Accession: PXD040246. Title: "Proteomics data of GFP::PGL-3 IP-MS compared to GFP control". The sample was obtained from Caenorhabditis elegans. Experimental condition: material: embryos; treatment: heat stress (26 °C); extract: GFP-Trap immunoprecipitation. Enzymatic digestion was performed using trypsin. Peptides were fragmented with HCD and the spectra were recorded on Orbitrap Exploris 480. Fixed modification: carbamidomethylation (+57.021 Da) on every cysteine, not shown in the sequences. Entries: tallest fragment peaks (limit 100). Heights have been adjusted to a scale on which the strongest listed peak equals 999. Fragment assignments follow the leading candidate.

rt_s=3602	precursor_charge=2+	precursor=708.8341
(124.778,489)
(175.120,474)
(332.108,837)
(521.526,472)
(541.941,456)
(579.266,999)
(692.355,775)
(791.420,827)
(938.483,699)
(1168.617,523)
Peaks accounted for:
- y1, 175.120
- y4, 579.266
- y5, 692.355
- y6, 791.420
- y7, 938.483
- b3, 332.108
Rank 1: SEDFFVLPCFR
P(correct): 0.99
Modified residues: only the fixed ones; Chemical formula: C66H93N15O18S; Matched intensity: 70%; Bonds covered: 6 of 10; Protein: Uncharacterized protein (mus-101, A0ACB1N2Z6); Residues: 85-95; Protein's organism: Caenorhabditis elegans; Measured neutral mass: 1415.654 Da; Order not shown by the fragments: S1-D3, P8-F10